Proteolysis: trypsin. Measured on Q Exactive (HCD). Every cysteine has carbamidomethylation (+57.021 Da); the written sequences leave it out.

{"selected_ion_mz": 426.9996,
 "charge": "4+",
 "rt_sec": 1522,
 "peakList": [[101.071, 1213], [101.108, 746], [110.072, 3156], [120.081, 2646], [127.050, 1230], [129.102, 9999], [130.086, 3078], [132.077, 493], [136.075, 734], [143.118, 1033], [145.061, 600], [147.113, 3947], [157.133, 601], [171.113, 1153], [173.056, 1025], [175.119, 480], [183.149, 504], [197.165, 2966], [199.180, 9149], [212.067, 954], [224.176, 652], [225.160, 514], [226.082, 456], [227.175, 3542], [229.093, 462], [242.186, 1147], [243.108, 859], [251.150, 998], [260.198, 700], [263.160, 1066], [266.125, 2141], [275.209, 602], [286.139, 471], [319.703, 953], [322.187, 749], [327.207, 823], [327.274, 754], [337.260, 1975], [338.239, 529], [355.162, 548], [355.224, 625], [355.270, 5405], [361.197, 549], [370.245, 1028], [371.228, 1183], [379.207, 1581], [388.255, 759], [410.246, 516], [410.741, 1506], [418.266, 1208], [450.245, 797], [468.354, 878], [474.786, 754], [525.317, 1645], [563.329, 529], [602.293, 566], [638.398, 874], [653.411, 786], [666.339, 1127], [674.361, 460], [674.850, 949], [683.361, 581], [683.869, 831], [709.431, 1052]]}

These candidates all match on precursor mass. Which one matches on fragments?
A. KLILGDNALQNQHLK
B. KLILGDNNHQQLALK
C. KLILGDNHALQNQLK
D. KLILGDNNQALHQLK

D - KLILGDNNQALHQLK.

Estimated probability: 99%
Peak labels:
| m/z | ion |
|---|---|
| 101.07 | immonium Q |
| 101.11 | a1 |
| 110.07 | immonium H |
| 129.10 | y1-H2O |
| 130.09 | y1-NH3 |
| 147.11 | y1 |
| 224.18 | b2-H2O |
| 225.16 | b2-NH3 |
| 242.19 | b2 |
| 260.20 | y2 |
| 263.16 | y4²⁺ |
| 286.14 | internal LGD |
| 319.70 | y5²⁺ |
| 322.19 | internal ALH |
| 327.27 | a3 |
| 337.26 | b3-H2O |
| 355.22 | y6²⁺ |
| 355.27 | b3 |
| 370.25 | y3-H2O |
| 371.23 | y3-NH3 |
| 379.21 | internal LHQ |
| 388.26 | y3 |
| 410.74 | y7-NH3²⁺ |
| 450.25 | internal QALH |
| 468.35 | b4 |
| 525.32 | y4 |
| 638.40 | y5 |
| 709.43 | y6 |